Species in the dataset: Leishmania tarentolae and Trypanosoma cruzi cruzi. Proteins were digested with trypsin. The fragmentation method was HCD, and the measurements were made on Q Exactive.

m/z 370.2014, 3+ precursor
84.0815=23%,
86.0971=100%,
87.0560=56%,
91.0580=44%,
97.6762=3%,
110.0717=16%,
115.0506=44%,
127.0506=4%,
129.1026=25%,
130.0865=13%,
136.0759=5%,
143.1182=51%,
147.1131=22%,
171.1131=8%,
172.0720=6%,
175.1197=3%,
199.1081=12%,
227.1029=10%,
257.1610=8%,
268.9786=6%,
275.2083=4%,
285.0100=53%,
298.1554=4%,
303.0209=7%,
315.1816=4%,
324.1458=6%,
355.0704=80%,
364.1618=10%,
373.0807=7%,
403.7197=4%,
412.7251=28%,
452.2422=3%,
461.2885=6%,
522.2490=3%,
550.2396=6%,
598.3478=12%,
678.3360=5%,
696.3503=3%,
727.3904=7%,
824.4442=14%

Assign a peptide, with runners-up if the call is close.
GGGLPEHWKK
Match confidence: 99%

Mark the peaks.
y1 (147.11); y2 (275.21); y3 (461.29); y4 (598.35); y5 (727.39); y6 (824.44); y6 2+ (412.73); b2 (115.05); b3 (172.07); y1-H2O (129.10); y1-NH3 (130.09); y6-H2O 2+ (403.72); a2 (87.06); int(GL-CO) (143.12); int(GL) (171.11); int(PE-CO) (199.11); int(PE) (227.10); int(WK) (315.18); int(HW) (324.15); int(PEH) (364.16); int(HWK) (452.24); int(PEHW) (550.24); int(PEHWK) (678.34); immonium K-NH3 (84.08); immonium L/I (86.10); immonium H (110.07)

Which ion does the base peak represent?
m/z 86.0971 is immonium L/I: the immonium ion of leucine or isoleucine.

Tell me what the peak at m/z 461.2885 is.
That's y3 at m/z 461.2885, in other words the last 3 residues (WKK), charge 1+.

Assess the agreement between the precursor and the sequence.
A theoretical m/z of 370.2015 puts the error at -0.1 ppm.

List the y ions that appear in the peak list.
y1, y2, y3, y4, y5 and y6.